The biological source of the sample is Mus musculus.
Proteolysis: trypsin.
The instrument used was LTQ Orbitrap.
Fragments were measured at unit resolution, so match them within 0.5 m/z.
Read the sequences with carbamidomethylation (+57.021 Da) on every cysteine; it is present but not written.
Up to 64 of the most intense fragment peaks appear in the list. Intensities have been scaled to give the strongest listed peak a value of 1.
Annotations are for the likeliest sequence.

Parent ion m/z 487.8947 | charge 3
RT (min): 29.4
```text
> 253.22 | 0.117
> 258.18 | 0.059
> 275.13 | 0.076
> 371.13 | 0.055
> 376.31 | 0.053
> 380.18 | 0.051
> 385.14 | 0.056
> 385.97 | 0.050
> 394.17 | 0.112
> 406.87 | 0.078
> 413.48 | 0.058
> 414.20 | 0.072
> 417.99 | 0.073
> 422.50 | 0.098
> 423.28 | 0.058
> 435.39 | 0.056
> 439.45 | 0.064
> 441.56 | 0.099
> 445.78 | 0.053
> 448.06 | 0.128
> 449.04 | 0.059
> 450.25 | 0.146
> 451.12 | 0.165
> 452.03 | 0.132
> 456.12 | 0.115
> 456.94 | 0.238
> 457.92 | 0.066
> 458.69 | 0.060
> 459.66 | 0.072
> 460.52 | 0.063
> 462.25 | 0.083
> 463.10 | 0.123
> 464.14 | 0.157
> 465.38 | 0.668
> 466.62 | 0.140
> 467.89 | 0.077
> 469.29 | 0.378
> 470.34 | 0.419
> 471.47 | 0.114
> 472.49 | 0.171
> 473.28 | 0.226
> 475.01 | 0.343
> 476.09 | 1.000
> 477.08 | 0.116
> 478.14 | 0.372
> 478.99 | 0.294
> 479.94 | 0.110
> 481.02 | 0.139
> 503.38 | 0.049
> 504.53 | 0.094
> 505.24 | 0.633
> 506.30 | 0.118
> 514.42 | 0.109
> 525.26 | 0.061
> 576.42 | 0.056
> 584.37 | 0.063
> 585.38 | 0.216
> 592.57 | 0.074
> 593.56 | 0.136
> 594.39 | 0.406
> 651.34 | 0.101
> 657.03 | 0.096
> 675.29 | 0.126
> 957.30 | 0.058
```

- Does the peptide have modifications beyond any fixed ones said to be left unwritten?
  Yes: a heavy SILAC label on K13.

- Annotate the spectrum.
  253.22 y5++, 275.13 b2, 394.17 b6++, 406.87 y8++, 417.99 b3-NH3, 422.50 b7++, 450.25 y9++, 470.34 b8-H2O++, 505.24 y5, 506.30 y5 iso1, 514.42 y10++, 594.39 y11++, 651.34 y12++, 675.29 y7, 957.30 b8

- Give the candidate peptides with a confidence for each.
  CNCQSHGIPASPK[+6.0201]
Est. probability: 0.99
Lower-ranked matches: none